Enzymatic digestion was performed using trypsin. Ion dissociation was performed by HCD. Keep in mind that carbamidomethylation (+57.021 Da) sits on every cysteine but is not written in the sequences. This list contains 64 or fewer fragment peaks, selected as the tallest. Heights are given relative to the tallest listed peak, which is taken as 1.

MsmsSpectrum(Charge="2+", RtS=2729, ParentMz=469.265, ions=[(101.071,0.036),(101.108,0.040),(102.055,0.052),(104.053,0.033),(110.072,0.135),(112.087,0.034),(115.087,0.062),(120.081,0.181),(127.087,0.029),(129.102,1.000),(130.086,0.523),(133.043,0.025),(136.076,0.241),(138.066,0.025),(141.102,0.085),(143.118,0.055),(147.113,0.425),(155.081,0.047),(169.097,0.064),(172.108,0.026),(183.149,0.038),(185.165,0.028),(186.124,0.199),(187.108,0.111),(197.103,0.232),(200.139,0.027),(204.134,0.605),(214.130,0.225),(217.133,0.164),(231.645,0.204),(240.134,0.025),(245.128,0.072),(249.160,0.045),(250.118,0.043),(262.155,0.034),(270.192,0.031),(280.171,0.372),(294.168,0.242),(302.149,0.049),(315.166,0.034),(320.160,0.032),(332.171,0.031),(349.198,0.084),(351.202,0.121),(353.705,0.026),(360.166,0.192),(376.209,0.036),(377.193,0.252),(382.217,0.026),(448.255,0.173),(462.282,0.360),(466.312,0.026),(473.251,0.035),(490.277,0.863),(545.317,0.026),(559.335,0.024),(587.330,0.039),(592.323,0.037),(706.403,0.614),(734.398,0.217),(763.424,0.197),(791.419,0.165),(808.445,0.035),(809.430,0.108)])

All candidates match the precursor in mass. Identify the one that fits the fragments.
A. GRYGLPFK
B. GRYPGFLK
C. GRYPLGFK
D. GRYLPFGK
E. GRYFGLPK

D, i.e. GRYLPFGK. Matched b and y ions by option: 4 for A, 4 for B, 7 for C, 11 for D and 4 for E.

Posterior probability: 0.99
Fragment assignments: 147.113: y1, 204.134: y2, 351.202: y3, 448.255: y4, 214.130: b2, 377.193: b3, 490.277: b4, 587.330: b5, 294.168: b5++, 734.398: b6, 791.419: b7, 129.102: y1-H2O, 130.086: y1-NH3, 186.124: y2-H2O, 187.108: y2-NH3, 197.103: b2-NH3, 360.166: b3-NH3, 473.251: b4-NH3, 349.198: a3, 462.282: a4, 559.335: a5, 706.403: a6, 763.424: a7, 217.133: int(PF-CO), 245.128: int(PF), 302.149: int(PFG), 101.108: imm. K, 112.087: imm. R-NH3, 120.081: imm. F, 136.076: imm. Y